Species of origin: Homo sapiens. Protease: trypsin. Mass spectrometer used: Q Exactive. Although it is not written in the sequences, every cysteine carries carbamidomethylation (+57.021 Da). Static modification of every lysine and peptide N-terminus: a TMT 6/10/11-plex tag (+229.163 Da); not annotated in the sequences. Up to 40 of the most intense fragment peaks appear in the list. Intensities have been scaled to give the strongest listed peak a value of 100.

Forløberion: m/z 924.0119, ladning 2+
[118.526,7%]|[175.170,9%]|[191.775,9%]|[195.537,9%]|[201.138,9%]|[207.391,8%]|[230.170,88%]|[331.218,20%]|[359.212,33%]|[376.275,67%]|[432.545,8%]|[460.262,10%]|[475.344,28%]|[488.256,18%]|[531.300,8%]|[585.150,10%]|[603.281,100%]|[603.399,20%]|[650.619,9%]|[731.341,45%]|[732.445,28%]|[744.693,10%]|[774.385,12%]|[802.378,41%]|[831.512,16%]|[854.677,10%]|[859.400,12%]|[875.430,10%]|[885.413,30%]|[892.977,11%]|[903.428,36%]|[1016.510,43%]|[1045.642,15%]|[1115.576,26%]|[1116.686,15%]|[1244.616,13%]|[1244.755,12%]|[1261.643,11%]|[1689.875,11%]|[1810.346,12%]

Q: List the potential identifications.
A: EEDQATLVEQVK (very high)

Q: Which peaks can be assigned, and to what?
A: 603.281 is b(3), 230.170 is cleaved tag, 376.275 is y(1), 731.341 is b(4), 1016.510 is b(7), 802.378 is b(5), 903.428 is b(6), 359.212 is b(1), 885.413 is b(6)-H2O, 732.445 is y(4), 475.344 is y(2), 1115.576 is b(8), 331.218 is a(1), 603.399 is y(3), 488.256 is b(2), 831.512 is y(5), 1116.686 is y(8), 1045.642 is y(7), 1244.616 is b(9), 774.385 is a(5), 875.430 is a(6), 460.262 is a(2)

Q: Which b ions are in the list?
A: b1, b2, b3, b4, b5, b6, b7, b8 and b9.

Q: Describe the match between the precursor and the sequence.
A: m/z calculated: 924.0118. Resulting error: +0.2 ppm.

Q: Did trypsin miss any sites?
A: None.

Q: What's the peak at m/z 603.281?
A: What appears at m/z 603.281 is b(3), namely the first 3 residues (EED), charge 1+.